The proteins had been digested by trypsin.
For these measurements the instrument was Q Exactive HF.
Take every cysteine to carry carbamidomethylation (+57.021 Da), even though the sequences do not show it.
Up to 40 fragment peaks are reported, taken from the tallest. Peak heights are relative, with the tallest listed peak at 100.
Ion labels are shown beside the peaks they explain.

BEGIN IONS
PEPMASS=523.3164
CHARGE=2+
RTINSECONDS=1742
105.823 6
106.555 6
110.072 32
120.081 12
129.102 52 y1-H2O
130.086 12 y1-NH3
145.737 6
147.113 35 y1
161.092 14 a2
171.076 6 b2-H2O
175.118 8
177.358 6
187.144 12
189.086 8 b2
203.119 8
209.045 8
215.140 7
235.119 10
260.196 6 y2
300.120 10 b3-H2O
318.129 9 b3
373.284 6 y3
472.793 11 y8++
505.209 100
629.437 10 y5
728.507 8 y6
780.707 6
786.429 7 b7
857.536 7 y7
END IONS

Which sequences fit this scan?
- TSEVKQLIK 99%

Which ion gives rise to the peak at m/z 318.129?
Ion b3 is the peak at m/z 318.129: the first 3 residues (TSE), charge 1+.

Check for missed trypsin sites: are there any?
No cut occurred after K5, so the count is 1.

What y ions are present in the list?
y1, y2, y3, y5, y6, y7 and y8.